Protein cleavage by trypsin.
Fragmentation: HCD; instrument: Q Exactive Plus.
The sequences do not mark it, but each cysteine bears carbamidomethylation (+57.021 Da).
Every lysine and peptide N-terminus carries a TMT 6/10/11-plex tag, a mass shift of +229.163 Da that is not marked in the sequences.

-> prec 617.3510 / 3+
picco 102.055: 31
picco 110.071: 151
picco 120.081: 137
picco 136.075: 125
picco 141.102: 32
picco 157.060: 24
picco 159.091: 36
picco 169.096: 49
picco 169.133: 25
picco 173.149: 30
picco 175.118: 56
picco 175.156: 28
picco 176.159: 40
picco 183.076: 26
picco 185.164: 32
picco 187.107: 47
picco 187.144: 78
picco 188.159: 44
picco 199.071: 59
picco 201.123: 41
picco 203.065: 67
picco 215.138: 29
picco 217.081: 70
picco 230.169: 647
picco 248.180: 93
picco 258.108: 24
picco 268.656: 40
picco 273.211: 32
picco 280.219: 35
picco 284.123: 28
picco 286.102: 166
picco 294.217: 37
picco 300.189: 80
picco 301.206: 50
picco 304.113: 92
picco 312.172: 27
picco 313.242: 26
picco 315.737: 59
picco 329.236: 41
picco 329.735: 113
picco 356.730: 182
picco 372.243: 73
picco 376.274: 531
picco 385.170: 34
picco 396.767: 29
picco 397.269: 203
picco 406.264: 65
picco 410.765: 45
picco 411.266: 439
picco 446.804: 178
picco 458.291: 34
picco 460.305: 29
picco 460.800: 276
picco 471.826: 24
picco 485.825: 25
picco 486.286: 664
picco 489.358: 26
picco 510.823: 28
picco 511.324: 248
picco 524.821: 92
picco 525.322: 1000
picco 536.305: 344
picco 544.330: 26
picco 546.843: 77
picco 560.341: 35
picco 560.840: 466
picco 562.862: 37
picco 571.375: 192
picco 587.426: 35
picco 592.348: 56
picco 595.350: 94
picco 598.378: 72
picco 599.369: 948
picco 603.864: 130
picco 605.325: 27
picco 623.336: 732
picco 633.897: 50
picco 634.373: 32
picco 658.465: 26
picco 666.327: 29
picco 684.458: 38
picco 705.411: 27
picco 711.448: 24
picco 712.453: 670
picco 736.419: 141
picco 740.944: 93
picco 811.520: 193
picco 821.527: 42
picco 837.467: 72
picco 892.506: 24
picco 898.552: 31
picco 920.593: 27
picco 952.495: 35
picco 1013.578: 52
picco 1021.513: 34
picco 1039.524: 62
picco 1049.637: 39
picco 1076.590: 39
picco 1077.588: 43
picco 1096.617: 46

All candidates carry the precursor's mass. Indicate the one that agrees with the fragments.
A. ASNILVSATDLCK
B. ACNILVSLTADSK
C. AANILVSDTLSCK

C
Series b and y, matched ions: 4 for A, 2 for B and 17 for C.

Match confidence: 99%
Peak labels: b(4) 599.369; y(3) 623.336; b(5) 712.453; b(3) 486.286; intact tag 230.169; y(1) 376.274; y(2) 536.305; b(6) 811.520; a(4) 571.375; internal SDT-18 286.102; y(4) 736.419; internal SDT 304.113; internal LVS 300.189; b(2) 372.243; y(5) 837.467; y(7) 1039.524; b(8) 1013.578; b(1) 301.206; b(9)-18 1096.617; y(2)(2+) 268.656; a(5) 684.458; y(6) 952.495; a(3) 458.291; y(7)-18 1021.513; a(1) 273.211; b(7) 898.552; y(3)(2+) 312.172; y(3)-18 605.325